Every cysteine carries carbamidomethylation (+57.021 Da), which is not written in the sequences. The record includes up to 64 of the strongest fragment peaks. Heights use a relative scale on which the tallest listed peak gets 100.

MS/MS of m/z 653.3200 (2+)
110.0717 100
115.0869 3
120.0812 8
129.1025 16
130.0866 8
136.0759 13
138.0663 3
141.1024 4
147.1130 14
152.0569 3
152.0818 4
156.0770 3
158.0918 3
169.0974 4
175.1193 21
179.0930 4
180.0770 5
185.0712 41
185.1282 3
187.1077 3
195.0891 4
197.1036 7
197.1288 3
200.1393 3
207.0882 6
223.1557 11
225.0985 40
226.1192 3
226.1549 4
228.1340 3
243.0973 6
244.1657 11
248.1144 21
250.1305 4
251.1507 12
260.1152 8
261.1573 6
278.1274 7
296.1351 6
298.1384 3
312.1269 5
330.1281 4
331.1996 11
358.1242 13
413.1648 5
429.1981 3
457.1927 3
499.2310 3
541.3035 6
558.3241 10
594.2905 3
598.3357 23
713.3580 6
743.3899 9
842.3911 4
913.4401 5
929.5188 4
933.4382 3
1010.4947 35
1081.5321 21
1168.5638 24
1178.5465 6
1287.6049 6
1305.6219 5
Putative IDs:
  HSAPAEDYFLR (90%)
Monoisotopic mass: 1304.6149 Da
Mass error: +8.0 ppm
Matched intensity: 54%
Bonds covered: 7 of 10
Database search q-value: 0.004
Precursor neutral mass: 1304.625 Da
Order not fixed by the main ion series: A5-E6, Y8-L10
Explained peaks:
110.0717 100 H immonium
115.0869 3 unassigned
120.0812 8 F immonium
129.1025 16 unassigned
130.0866 8 unassigned
136.0759 13 Y immonium
138.0663 3 unassigned
141.1024 4 int. AP-CO
147.1130 14 unassigned
152.0569 3 unassigned
152.0818 4 unassigned
156.0770 3 unassigned
158.0918 3 y1-NH3
169.0974 4 int. AP
175.1193 21 y1
179.0930 4 unassigned
180.0770 5 unassigned
185.0712 41 unassigned
185.1282 3 unassigned
187.1077 3 unassigned
195.0891 4 unassigned
197.1036 7 a2
197.1288 3 unassigned
200.1393 3 unassigned
207.0882 6 b2-H2O
223.1557 11 unassigned
225.0985 40 b2
226.1192 3 unassigned
226.1549 4 unassigned
228.1340 3 unassigned
243.0973 6 unassigned
244.1657 11 unassigned
248.1144 21 unassigned
250.1305 4 unassigned
251.1507 12 unassigned
260.1152 8 unassigned
261.1573 6 unassigned
278.1274 7 b3-H2O
296.1351 6 b3
298.1384 3 int. PAE
312.1269 5 unassigned
330.1281 4 unassigned
331.1996 11 unassigned
358.1242 13 unassigned
413.1648 5 int. PAED
429.1981 3 unassigned
457.1927 3 unassigned
499.2310 3 unassigned
541.3035 6 unassigned
558.3241 10 unassigned
594.2905 3 unassigned
598.3357 23 y4
713.3580 6 y5
743.3899 9 unassigned
842.3911 4 unassigned
913.4401 5 y7
929.5188 4 unassigned
933.4382 3 unassigned
1010.4947 35 y8
1081.5321 21 y9
1168.5638 24 y10
1178.5465 6 unassigned
1287.6049 6 unassigned
1305.6219 5 precursor

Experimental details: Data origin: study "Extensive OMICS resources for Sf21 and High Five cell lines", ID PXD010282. The study covers Spodoptera frugiperda and Trichoplusia ni. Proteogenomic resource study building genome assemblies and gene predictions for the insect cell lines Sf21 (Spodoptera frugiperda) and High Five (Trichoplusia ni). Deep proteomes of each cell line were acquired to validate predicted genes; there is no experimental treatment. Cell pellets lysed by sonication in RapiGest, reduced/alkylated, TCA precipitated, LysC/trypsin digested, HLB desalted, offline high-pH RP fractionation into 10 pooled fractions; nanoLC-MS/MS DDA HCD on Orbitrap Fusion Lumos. Sample details: strain: Sf21; material: cells; extract: tryptic peptides, high pH reversed-phase prefractionated; method: MaxQuant Andromeda peak list, HCD FTMS. Peptides were generated by digestion with trypsin. Multiply charged fragments may be listed at their singly charged m/z, since the data were charge-deconvoluted.